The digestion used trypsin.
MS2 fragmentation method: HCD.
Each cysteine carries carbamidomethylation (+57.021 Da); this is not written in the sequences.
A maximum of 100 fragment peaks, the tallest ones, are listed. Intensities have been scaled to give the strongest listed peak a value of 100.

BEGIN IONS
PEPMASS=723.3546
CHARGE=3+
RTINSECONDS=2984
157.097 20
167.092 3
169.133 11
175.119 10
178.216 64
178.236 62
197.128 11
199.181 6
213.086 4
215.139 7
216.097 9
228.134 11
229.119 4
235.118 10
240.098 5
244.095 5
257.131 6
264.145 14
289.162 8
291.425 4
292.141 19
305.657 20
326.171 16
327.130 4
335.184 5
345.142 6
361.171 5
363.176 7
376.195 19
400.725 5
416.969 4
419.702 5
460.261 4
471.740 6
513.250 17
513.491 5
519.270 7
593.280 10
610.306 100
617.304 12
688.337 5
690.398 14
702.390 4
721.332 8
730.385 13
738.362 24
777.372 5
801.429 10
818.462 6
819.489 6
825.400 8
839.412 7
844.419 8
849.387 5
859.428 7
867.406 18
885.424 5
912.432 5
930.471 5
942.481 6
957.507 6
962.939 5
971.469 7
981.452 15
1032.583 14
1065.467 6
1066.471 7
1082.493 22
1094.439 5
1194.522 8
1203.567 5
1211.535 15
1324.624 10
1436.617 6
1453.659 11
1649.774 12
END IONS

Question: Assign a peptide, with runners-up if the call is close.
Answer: (carb)-IAPGHPVEIETNEQPHSNR
Conf.: 90%

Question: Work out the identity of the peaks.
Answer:
157.10	b(1)+
169.13	int(PV-CO)
175.12	y(1)+
197.13	int(PV)
216.10	int(TN)
228.13	b(2)+
229.12	int(VE)
235.12	int(HP)
244.10	int(NE)
257.13	y(4)++
289.16	y(2)+
292.14	int(PGH)
305.66	y(5)++
326.17	int(PVE)
327.13	int(ETN-H2O)
345.14	int(ETN)
361.17	y(6)-NH3++
363.18	int(QPH)
376.20	y(3)+
513.25	y(4)+
519.27	b(5)+
593.28	y(5)-NH3+
610.31	y(5)+
617.30	int(PGHPVE)
721.33	y(6)-NH3+
738.36	y(6)+
825.40	y(14)++
844.42	b(8)+
849.39	y(7)-H2O+
867.41	y(7)+
885.42	y(15)-NH3++
957.51	b(9)+
981.45	y(8)+
1065.47	y(9)-NH3+
1066.47	y(9)-NH3+ isotope
1082.49	y(9)+
1194.52	y(10)-NH3+
1211.54	y(10)+
1324.62	y(11)+
1436.62	y(12)-NH3+
1453.66	y(12)+
1649.77	y(14)+

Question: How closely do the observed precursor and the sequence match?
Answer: Error +0.6 ppm vs. calculated m/z 723.3542.

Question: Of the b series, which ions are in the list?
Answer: b1, b2, b5, b8 and b9.

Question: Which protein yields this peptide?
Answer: Ubinuclein-1 (UBN1, Q8RX78), residues 78 to 96; it is shared, with other genes numbering 4.

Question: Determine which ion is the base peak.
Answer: For m/z 610.306, the assignment is y(5)+: the last 5 residues (PHSNR), charge 1+.